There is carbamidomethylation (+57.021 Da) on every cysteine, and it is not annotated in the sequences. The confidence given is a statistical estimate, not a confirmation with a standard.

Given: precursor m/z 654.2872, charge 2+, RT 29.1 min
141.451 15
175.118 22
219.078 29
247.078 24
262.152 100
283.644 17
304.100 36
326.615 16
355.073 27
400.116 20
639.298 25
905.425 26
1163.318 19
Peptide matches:
1. DMGVEHVYDSR, probability 99%
PTMs: none
Formula: C54H82N16O20S
Precursor error: -1.0 ppm
Matched intensity: 70%
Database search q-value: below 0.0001
Measured neutral mass: 1306.560 Da
Interpreted peaks: 175.118 (y1) | 262.152 (y2) | 639.298 (y5) | 905.425 (y7) | 247.078 (b2) | 304.100 (b3) | 219.078 (a2)

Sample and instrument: Biological source: Mycobacterium tuberculosis. Sample details: material: cells; medium: Middlebrook 7H9 with OADC; extract: whole-cell lysate, in-gel trypsin digest. Peptides were generated by digestion with trypsin. Run on Q Exactive.